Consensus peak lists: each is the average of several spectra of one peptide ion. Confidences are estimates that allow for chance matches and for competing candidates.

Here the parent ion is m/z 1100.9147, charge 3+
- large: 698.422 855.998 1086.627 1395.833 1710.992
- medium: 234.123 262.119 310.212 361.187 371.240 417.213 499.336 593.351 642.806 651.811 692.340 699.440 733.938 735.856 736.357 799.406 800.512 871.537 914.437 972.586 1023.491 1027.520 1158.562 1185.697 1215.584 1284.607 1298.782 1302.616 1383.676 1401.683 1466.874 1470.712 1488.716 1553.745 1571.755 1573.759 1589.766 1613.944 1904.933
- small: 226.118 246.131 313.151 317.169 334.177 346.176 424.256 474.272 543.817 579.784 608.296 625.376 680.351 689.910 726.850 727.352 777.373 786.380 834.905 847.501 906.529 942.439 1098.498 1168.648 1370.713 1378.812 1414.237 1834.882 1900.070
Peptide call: NFVLSHTDLMGSVSTPFAPIVN(deam)TATSLKPVR
Chance of being right: 99%
Molecular formula: C148H238N38O45S | Backbone bonds with an ion: 18 of 30 | Stretches of unproven order: N1-F2, H6-T7, P16-A18, P19-N22, A24-L27, P29-R31
Assignments: 234.123: a2; 262.119: b2; 310.212: int(PIV); 346.176: int(TPF); 361.187: b3; 371.240: y3; 417.213: int(TPFA); 474.272: b4; 499.336: y4; 579.784: b10++; 608.296: b11++; 625.376: int(PFAPIV); 642.806: b12-H2O++; 651.811: b12++; 680.351: b6-H2O; 689.910: y13-H2O++; 692.340: b13-H2O++; 735.856: b14-H2O++; 736.357: b14-H2O++ isotope; 786.380: b15-H2O++; 799.406: b7; 834.905: b16-H2O++; 871.537: y8; 914.437: b8; 972.586: y9; 1027.520: b9; 1158.562: b10; 1215.584: b11; 1284.607: b12-H2O; 1302.616: b12; 1370.713: y26++; 1378.812: y13-H2O; 1383.676: b13-H2O; 1401.683: b13; 1414.237: y27++; 1470.712: b14-H2O; 1488.716: b14; 1571.755: b15-H2O; 1589.766: b15; 1900.070: y18; 1904.933: b18

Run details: Organism: Escherichia coli. Ions fragmented via HCD.